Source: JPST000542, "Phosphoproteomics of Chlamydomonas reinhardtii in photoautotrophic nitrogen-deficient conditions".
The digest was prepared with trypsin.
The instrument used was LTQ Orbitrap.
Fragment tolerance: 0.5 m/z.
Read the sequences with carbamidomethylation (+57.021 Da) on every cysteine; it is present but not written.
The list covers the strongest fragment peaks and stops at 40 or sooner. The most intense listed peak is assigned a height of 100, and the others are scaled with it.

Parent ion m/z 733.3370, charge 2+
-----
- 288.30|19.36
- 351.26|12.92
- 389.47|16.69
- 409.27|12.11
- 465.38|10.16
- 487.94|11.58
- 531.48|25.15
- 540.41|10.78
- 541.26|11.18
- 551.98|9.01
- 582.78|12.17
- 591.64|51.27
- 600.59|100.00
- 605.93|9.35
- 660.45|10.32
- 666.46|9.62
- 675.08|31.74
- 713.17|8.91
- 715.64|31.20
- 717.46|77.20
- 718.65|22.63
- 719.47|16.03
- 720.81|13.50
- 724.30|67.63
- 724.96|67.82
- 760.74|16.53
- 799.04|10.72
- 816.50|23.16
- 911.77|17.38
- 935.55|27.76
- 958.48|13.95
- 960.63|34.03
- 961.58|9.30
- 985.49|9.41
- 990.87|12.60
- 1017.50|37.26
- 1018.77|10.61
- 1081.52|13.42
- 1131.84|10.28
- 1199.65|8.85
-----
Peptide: APS(+79.97)LGGSVGEGGEIR
Match confidence: 95%
Calculated monoisotopic mass: 1464.6610 Da; Precursor mass error: -1.1 ppm; Intensity explained: 53%; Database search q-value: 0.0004; Order not fixed by the main ion series: A1-L4, G6-S7, G11-E13, I14-R15
Explained peaks:
m/z 288.30: y2
m/z 531.48: y5
m/z 660.45: y6
m/z 717.46: y7
m/z 816.50: y8
m/z 960.63: y10
m/z 1017.50: y11
m/z 935.55: b10
m/z 1199.65: y13-H3PO4
m/z 600.59: y13-H3PO4(2+)
m/z 351.26: b4-H3PO4
m/z 465.38: b6-H3PO4
m/z 724.30: parent-H2O(2+)
m/z 718.65: y7 iso1
m/z 961.58: y10 iso1